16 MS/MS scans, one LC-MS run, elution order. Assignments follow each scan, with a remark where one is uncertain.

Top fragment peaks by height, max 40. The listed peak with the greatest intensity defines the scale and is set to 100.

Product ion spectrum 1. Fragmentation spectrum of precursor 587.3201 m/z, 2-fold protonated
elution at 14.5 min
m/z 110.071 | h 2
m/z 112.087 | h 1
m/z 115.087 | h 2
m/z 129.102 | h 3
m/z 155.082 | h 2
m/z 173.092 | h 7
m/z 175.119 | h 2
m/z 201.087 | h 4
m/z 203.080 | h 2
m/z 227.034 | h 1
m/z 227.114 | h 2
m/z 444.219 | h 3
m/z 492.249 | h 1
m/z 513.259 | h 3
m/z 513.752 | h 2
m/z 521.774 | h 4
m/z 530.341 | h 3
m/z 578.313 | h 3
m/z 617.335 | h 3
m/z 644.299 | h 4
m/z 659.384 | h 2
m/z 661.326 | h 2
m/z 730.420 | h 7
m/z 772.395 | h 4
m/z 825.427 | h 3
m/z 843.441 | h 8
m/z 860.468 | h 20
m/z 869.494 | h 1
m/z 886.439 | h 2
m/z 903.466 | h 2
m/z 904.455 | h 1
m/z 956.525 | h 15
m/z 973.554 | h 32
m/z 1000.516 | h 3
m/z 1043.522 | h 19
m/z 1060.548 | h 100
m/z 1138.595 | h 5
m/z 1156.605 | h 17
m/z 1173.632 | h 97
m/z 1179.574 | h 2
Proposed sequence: AESRAEKNRL
Assignment confidence: secure
Mods: none; Chemical formula: C47H84N18O17; Calculated monoisotopic mass: 1172.6262 Da; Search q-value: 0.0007
Peak labels: 530.341 [y4+]; 659.384 [y5+]; 730.420 [y6+]; 973.554 [y8+]; 201.087 [b2+]; 444.219 [b4+]; 644.299 [b6+]; 772.395 [b7+]; 886.439 [b8+]; 521.774 [b9++]; 869.494 [y7-NH3+]; 956.525 [y8-NH3+]; 513.259 [b9-NH3++]; 173.092 [a2+]; 578.313 [parent-H2O++]; 1173.632 [parent+]; 112.087 [immonium R-NH3]

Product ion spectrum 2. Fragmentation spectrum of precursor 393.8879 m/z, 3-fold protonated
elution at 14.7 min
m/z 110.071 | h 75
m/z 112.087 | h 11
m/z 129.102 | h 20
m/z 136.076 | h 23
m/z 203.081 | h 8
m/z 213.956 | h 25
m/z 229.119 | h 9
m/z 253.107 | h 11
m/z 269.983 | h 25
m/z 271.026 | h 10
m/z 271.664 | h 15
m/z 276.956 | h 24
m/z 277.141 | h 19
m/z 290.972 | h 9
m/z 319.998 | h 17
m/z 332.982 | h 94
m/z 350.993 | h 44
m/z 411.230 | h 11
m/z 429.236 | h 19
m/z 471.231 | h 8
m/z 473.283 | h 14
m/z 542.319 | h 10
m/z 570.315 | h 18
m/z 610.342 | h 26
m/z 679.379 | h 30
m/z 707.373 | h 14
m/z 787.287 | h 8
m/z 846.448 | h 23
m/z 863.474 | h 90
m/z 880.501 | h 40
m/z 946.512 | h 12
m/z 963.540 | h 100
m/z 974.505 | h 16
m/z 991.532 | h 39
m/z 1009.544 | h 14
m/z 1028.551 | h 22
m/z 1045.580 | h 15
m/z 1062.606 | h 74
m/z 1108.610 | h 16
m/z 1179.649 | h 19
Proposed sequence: HRYLHRQVA
Assignment confidence: secure
Mods: none; Chemical formula: C52H82N20O12; Calculated monoisotopic mass: 1178.6421 Da; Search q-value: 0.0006
Peak labels: 473.283 [y4+]; 610.342 [y5+]; 229.119 [b3++]; 570.315 [b4+]; 707.373 [b5+]; 863.474 [b6+]; 991.532 [b7+]; 277.141 [b2-NH3+]; 846.448 [b6-NH3+]; 974.505 [b7-NH3+]; 429.236 [a3+]; 542.319 [a4+]; 679.379 [a5+]; 963.540 [a7+]; 1179.649 [parent+]; 110.071 [immonium H]; 112.087 [immonium R-NH3]; 136.076 [immonium Y]

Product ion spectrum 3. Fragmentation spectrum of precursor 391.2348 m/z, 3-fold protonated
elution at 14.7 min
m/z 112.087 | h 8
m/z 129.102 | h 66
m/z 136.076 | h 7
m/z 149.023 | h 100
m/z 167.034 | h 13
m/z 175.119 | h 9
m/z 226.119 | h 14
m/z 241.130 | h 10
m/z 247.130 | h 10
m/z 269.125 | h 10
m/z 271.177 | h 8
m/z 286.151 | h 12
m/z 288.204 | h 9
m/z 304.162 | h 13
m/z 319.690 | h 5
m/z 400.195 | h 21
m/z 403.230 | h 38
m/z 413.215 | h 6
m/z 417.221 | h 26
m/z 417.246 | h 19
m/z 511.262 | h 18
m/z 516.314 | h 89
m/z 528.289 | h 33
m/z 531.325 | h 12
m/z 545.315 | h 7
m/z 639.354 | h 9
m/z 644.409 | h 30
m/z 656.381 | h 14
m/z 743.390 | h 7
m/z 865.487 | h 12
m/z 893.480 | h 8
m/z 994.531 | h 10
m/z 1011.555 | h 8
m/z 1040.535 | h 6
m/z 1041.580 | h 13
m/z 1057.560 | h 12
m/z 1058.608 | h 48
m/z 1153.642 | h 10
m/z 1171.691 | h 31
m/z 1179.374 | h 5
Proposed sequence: RENKKVERL
Assignment confidence: secure
Mods: none; Chemical formula: C49H90N18O15; Calculated monoisotopic mass: 1170.6833 Da; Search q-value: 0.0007
Peak labels: 288.204 [y2+]; 417.246 [y3+]; 516.314 [y4+]; 644.409 [y5+]; 286.151 [b2+]; 400.195 [b3+]; 528.289 [b4+]; 656.381 [b5+]; 271.177 [y2-NH3+]; 269.125 [b2-NH3+]; 511.262 [b4-NH3+]; 639.354 [b5-NH3+]; 319.690 [b5-H2O++]; 1171.691 [parent+]; 112.087 [immonium R-NH3]

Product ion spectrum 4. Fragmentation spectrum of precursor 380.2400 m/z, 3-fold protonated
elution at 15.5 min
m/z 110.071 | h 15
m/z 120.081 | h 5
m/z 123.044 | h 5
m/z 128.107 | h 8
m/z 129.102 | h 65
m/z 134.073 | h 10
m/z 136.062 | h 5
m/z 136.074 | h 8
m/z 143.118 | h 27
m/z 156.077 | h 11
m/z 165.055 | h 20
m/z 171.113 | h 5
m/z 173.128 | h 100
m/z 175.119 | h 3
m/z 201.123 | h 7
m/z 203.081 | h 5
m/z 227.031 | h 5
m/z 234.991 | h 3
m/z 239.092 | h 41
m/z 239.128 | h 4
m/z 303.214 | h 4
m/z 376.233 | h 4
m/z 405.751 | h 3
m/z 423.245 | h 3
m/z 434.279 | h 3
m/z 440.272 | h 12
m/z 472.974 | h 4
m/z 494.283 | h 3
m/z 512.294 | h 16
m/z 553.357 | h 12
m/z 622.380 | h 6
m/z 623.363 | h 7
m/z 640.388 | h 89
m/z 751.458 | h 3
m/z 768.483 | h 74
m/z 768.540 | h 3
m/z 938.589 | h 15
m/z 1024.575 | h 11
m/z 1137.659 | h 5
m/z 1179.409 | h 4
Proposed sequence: SIAVKSIHRK
Assignment confidence: secure
Mods: none; Chemical formula: C50H91N17O13; Calculated monoisotopic mass: 1137.6982 Da; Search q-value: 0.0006
Peak labels: 303.214 [y2+]; 440.272 [y3+]; 553.357 [y4+]; 640.388 [y5+]; 768.483 [y6+]; 434.279 [y7++]; 938.589 [y8+]; 201.123 [b2+]; 129.102 [y1-H2O+]; 423.245 [y3-NH3+]; 622.380 [y5-H2O+]; 623.363 [y5-NH3+]; 751.458 [y6-NH3+]; 376.233 [y6-NH3++]; 173.128 [a2+]; 143.118 [internal AV-CO]; 171.113 [internal AV]; 494.283 [internal SIHR]; 110.071 [immonium H]

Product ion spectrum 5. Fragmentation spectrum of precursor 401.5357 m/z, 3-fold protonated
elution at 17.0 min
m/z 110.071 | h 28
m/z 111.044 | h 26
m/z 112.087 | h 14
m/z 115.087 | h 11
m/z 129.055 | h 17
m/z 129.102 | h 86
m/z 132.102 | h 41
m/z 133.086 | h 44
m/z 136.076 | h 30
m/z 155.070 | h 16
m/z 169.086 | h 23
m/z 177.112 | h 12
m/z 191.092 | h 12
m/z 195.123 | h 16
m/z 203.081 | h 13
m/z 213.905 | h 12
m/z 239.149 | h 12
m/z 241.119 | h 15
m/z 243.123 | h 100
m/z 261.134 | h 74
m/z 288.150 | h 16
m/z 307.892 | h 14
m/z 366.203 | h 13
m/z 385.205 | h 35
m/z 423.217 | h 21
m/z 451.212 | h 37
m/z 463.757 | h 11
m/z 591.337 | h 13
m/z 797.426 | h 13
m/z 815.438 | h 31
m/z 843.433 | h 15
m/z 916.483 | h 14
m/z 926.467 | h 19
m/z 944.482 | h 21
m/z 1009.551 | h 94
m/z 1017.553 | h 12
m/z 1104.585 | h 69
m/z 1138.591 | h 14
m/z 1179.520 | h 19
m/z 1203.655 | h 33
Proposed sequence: RMYPHRPVM[Oxidation]
Assignment confidence: favoured
Peak labels: 288.150 [b2+]; 451.212 [b3+]; 591.337 [y5-CH4SO+]; 423.217 [a3+]; 110.071 [immonium H]; 112.087 [immonium R-NH3]; 136.076 [immonium Y]

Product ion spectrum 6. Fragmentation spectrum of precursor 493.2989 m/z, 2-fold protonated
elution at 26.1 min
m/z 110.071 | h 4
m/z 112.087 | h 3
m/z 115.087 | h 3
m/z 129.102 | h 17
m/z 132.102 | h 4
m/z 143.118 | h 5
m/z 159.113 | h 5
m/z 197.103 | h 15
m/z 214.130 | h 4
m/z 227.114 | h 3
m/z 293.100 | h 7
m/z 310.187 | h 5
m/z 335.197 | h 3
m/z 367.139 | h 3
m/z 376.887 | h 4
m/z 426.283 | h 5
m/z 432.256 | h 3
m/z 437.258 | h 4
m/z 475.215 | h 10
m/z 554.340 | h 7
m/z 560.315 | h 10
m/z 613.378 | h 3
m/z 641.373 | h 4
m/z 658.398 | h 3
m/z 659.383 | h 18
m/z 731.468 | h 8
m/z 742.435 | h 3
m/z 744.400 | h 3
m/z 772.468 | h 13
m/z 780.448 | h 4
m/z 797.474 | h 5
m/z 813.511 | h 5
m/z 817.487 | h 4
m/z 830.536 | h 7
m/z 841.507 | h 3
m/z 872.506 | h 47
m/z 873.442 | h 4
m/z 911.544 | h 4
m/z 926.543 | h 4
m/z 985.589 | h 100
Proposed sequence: GRIVQSRGL
Assignment confidence: secure
Mods: none; Chemical formula: C41H76N16O12; Calculated monoisotopic mass: 984.5829 Da; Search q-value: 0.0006
Peak labels: 132.102 [y1+]; 432.256 [y4+]; 560.315 [y5+]; 659.383 [y6+]; 772.468 [y7+]; 214.130 [b2+]; 426.283 [b4+]; 554.340 [b5+]; 641.373 [b6+]; 797.474 [b7+]; 911.544 [y8-NH3+]; 197.103 [b2-NH3+]; 310.187 [b3-NH3+]; 780.448 [b7-NH3+]; 613.378 [a6+]; 985.589 [parent+]; 112.087 [immonium R-NH3]

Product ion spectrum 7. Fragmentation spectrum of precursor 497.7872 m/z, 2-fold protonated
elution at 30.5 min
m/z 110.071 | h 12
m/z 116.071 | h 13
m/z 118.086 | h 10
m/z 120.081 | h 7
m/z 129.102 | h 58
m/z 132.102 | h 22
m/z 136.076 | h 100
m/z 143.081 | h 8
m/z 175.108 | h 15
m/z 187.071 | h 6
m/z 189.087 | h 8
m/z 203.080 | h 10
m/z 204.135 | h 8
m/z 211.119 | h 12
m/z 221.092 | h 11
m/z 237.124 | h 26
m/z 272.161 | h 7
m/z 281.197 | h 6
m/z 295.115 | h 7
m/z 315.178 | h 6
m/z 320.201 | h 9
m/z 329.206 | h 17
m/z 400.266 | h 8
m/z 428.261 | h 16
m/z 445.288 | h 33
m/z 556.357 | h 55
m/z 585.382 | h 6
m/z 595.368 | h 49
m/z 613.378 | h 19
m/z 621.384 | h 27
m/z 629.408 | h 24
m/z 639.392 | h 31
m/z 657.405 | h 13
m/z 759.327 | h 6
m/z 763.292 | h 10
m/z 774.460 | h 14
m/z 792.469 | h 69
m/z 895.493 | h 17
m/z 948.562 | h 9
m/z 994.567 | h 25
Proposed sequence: ARSLKTYGV
Assignment confidence: secure
Mods: none; Chemical formula: C44H75N13O13; Calculated monoisotopic mass: 993.5607 Da; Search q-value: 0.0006
Peak labels: 118.086 [y1+]; 175.108 [y2+]; 315.178 [b3+]; 428.261 [b4+]; 556.357 [b5+]; 657.405 [b6+]; 329.206 [b6++]; 211.119 [b2-NH3+]; 639.392 [b6-H2O+]; 320.201 [b6-H2O++]; 400.266 [a4+]; 629.408 [a6+]; 994.567 [parent+]; 136.076 [immonium Y]

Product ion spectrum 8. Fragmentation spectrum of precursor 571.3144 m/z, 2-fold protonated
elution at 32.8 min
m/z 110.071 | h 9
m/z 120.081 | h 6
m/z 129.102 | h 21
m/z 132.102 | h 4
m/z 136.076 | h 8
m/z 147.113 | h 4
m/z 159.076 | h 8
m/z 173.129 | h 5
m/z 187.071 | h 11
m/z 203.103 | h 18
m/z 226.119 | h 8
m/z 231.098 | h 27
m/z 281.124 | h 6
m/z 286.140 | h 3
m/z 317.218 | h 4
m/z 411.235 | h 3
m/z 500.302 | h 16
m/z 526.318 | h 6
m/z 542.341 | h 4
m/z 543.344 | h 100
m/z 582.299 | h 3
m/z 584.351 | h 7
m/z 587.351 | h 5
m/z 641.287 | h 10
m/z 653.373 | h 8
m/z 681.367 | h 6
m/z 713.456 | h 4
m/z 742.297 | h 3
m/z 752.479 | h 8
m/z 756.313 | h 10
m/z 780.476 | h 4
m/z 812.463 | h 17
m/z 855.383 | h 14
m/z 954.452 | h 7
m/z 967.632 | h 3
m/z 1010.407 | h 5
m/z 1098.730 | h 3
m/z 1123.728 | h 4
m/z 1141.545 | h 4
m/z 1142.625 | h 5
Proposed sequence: TEVPQGKGNVL
Assignment confidence: probable
Mods: none; Chemical formula: C49H84N14O17; Calculated monoisotopic mass: 1140.6139 Da; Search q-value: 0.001
Peak labels: 132.102 [y1+]; 587.351 [y6+]; 812.463 [y8+]; 231.098 [b2+]; 203.103 [a2+]

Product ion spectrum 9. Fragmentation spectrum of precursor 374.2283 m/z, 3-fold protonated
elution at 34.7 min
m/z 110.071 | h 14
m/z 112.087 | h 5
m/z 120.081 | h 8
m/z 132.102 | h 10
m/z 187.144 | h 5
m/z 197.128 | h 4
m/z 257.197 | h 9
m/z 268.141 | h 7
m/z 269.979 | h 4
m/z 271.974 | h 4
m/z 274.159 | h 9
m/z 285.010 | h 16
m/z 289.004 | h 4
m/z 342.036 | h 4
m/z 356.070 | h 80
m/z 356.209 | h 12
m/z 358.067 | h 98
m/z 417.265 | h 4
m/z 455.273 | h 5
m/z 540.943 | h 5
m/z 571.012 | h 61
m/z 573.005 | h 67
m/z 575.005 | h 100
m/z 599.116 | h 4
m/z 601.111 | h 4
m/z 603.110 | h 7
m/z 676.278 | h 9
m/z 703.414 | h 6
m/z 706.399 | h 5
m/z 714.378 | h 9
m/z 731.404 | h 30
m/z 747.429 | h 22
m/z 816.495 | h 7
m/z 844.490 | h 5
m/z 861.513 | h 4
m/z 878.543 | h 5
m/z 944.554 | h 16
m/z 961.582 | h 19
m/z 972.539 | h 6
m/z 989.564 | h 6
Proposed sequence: QRLGHRLQL
Assignment confidence: probable
Mods: none; Chemical formula: C48H85N19O12; Calculated monoisotopic mass: 1119.6625 Da; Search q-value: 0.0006
Peak labels: 132.102 [y1+]; 455.273 [b4+]; 861.513 [b7+]; 989.564 [b8+]; 706.399 [y6-NH3+]; 268.141 [b2-NH3+]; 731.404 [b6-NH3+]; 844.490 [b7-NH3+]; 972.539 [b8-NH3+]; 961.582 [a8+]; 110.071 [immonium H]; 112.087 [immonium R-NH3]

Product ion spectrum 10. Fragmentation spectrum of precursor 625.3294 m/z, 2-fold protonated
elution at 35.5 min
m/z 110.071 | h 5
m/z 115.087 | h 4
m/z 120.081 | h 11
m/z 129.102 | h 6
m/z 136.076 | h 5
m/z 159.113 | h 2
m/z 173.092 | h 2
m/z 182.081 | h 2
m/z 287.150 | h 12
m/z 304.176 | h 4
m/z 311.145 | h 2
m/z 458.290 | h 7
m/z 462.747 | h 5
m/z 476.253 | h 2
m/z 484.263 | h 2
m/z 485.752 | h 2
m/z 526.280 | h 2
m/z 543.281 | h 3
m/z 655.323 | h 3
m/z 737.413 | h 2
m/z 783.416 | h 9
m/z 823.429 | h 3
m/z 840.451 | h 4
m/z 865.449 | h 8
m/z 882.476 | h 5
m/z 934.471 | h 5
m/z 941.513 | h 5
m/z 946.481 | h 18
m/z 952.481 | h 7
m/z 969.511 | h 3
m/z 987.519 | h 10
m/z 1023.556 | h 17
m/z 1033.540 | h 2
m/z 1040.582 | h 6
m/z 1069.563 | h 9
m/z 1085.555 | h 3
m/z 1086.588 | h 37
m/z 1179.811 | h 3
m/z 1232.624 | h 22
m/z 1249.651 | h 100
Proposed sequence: FRYKMRSVY
Assignment confidence: secure
Mods: none; Chemical formula: C58H88N16O13S; Calculated monoisotopic mass: 1248.6437 Da; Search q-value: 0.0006
Peak labels: 182.081 [y1+]; 655.323 [y5+]; 783.416 [y6+]; 946.481 [y7+]; 304.176 [b2+]; 882.476 [b6+]; 969.511 [b7+]; 1085.555 [y8-NH3+]; 543.281 [y8-NH3++]; 287.150 [b2-NH3+]; 865.449 [b6-NH3+]; 952.481 [b7-NH3+]; 476.253 [b7-H2O++]; 526.280 [b8-NH3++]; 941.513 [a7+]; 1249.651 [parent+]; 120.081 [immonium F]; 136.076 [immonium Y]

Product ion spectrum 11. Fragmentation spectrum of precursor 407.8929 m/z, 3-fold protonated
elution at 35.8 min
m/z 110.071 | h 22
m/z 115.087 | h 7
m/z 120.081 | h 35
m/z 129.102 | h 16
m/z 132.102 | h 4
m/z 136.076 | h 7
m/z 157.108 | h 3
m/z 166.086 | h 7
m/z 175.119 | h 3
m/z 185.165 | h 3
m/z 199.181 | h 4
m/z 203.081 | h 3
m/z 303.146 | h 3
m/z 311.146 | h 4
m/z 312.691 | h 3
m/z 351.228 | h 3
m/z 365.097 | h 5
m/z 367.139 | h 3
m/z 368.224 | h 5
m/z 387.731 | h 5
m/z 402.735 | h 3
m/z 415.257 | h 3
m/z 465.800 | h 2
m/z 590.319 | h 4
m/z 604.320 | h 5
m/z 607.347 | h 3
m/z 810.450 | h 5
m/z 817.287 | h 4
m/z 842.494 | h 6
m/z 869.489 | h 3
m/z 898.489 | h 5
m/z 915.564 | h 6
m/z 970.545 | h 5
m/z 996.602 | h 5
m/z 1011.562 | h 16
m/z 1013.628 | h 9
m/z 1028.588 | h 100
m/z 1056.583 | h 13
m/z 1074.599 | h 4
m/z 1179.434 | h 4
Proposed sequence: RRFFKSPHF
Assignment confidence: secure
Mods: none; Chemical formula: C59H84N18O11; Calculated monoisotopic mass: 1220.6567 Da; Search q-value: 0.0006
Peak labels: 166.086 [y1+]; 303.146 [y2+]; 157.108 [b2++]; 607.347 [b4+]; 368.224 [b5++]; 1056.583 [b8+]; 590.319 [b4-NH3+]; 402.735 [b6-H2O++]; 1028.588 [a8+]; 110.071 [immonium H]; 120.081 [immonium F]

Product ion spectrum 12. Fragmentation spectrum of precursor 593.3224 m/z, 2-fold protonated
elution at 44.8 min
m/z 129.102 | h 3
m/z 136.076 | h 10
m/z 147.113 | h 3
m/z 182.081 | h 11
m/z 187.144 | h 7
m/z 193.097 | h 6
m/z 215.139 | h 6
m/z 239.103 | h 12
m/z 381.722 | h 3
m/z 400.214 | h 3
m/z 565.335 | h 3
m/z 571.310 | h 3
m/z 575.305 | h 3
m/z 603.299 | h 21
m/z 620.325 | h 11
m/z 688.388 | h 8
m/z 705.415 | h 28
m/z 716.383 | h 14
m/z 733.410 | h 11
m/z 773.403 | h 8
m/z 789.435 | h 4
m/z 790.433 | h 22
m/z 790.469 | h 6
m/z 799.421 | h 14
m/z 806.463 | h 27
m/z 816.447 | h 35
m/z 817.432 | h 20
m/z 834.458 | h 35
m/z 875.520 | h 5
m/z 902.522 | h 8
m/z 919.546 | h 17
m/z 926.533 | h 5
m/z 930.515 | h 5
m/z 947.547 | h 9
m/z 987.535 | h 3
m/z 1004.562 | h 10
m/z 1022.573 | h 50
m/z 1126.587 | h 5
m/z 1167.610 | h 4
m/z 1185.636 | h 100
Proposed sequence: RRSGYITIGY
Assignment confidence: secure
Mods: none; Chemical formula: C53H84N16O15; Calculated monoisotopic mass: 1184.6302 Da; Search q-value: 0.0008
Peak labels: 182.081 [y1+]; 239.103 [y2+]; 620.325 [b5+]; 733.410 [b6+]; 834.458 [b7+]; 947.547 [b8+]; 1004.562 [b9+]; 603.299 [b5-NH3+]; 716.383 [b6-NH3+]; 816.447 [b7-H2O+]; 817.432 [b7-NH3+]; 930.515 [b8-NH3+]; 987.535 [b9-NH3+]; 705.415 [a6+]; 806.463 [a7+]; 919.546 [a8+]; 1185.636 [parent+]; 136.076 [immonium Y]

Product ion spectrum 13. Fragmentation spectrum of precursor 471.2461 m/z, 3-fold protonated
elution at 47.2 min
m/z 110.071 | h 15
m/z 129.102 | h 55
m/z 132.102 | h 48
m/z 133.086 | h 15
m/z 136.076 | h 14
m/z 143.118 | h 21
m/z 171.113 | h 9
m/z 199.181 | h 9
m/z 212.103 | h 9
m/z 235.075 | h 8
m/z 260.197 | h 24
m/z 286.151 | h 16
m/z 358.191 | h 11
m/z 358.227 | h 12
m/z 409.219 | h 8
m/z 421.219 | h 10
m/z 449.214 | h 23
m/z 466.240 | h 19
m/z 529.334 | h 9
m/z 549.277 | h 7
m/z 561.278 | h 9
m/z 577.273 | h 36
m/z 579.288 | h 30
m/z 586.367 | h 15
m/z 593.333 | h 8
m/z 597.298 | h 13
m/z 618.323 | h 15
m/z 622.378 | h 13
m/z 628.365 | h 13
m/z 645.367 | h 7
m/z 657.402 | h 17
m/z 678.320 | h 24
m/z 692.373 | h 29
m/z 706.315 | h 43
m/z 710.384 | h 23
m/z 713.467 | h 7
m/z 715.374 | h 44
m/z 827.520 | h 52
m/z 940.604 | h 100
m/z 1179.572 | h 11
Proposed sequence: REYQELM[Oxidation]SVKL
Assignment confidence: secure
Mods: oxidation on M7; Chemical formula: C61H102N16O20S; Calculated monoisotopic mass: 1410.7177 Da; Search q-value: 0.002
Peak labels: 132.102 [y1+]; 260.197 [y2+]; 593.333 [y5+]; 286.151 [b2+]; 449.214 [b3+]; 577.273 [b4+]; 706.315 [b5+]; 529.334 [y5-CH4SO+]; 421.219 [a3+]; 549.277 [a4+]; 678.320 [a5+]; 136.076 [immonium Y]

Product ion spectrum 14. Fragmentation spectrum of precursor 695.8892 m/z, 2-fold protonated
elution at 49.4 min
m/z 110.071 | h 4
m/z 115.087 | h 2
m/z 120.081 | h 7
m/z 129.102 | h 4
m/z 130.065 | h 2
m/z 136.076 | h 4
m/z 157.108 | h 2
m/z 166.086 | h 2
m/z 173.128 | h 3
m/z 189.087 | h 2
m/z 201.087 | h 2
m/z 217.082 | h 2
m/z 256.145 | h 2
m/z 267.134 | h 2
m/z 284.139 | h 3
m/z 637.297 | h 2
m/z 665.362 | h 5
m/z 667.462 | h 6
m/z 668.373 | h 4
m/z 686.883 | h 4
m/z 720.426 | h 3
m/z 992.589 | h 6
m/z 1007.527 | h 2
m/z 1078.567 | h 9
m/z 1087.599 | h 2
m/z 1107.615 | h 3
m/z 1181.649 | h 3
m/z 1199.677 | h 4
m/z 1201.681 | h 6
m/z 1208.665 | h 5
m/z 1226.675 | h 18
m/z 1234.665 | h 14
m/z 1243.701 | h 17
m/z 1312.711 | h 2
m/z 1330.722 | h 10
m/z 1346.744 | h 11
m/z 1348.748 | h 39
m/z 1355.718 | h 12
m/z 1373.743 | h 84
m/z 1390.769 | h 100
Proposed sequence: RRATIRPWSTF
Assignment confidence: probable
Mods: none; Chemical formula: C63H99N21O15; Calculated monoisotopic mass: 1389.7630 Da; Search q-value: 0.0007
Peak labels: 166.086 [y1+]; 267.134 [y2+]; 637.297 [y5+]; 1007.527 [y8+]; 1078.567 [y9+]; 1234.665 [y10+]; 1107.615 [b9-NH3+]; 1208.665 [b10-NH3+]; 686.883 [parent-H2O++]; 1390.769 [parent+]; 120.081 [immonium F]

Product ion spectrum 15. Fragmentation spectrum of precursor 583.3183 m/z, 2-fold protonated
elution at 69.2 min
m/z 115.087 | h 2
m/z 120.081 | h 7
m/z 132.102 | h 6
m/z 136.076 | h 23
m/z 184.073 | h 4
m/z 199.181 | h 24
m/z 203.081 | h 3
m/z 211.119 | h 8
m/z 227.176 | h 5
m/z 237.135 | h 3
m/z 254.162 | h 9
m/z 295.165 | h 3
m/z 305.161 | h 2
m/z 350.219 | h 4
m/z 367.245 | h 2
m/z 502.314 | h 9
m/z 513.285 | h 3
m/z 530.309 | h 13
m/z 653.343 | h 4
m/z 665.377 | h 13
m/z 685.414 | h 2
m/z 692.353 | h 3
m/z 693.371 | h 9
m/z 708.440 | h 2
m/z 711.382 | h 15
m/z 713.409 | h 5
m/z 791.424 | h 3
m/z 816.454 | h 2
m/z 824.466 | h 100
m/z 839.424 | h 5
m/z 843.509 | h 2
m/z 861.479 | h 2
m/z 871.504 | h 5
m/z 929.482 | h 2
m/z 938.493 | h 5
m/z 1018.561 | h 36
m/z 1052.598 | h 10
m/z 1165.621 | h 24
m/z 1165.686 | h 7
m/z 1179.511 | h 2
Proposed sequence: ARVWSLMRF
Assignment confidence: probable
Mods: none; Chemical formula: C54H84N16O11S; Calculated monoisotopic mass: 1164.6226 Da; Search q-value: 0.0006
Peak labels: 653.343 [y5+]; 839.424 [y6+]; 938.493 [y7+]; 713.409 [b6+]; 305.161 [y2-NH3+]; 211.119 [b2-NH3+]; 685.414 [a6+]; 120.081 [immonium F]

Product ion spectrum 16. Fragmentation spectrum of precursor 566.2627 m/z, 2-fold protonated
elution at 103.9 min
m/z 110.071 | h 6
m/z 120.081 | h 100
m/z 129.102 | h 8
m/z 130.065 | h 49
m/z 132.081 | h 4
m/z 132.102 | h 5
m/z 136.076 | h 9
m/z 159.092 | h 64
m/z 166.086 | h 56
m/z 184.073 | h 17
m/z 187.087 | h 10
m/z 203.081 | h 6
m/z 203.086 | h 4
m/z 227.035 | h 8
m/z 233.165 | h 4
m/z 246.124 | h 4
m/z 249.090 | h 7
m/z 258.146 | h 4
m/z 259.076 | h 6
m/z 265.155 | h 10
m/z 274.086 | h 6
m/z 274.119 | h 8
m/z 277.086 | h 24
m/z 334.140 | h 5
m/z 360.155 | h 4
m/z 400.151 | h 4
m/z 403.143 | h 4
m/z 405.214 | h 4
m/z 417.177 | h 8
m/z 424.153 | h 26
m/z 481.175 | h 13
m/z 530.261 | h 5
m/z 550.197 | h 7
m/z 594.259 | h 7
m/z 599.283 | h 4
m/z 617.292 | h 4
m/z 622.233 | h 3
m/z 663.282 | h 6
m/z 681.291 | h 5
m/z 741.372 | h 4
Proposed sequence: M[Oxidation]EFGLSWVF
Assignment confidence: secure
Mods: oxidation on M1; Chemical formula: C55H74N10O14S; Calculated monoisotopic mass: 1130.5107 Da; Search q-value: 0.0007
Peak labels: 166.086 [y1+]; 265.155 [y2+]; 277.086 [b2+]; 424.153 [b3+]; 481.175 [b4+]; 594.259 [b5+]; 681.291 [b6+]; 259.076 [b2-H2O+]; 360.155 [b3-CH4SO+]; 417.177 [b4-CH4SO+]; 530.261 [b5-CH4SO+]; 617.292 [b6-CH4SO+]; 663.282 [b6-H2O+]; 249.090 [a2+]; 246.124 [internal SW-CO]; 258.146 [internal GLS]; 274.119 [internal SW]; 334.140 [internal EFG]; 405.214 [internal FGLS]; 120.081 [immonium F]; 159.092 [immonium W]

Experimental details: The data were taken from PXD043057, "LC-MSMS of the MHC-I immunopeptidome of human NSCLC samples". The biological material was derived from Homo sapiens. Sample details: material: lung tumor tissue; clinical group: non-small cell lung carcinoma; extract: MHC class I immunoprecipitation (W6/32), eluted peptides. The samples were not digested with a protease. The mass spectrometer used for acquisition was orbitrap.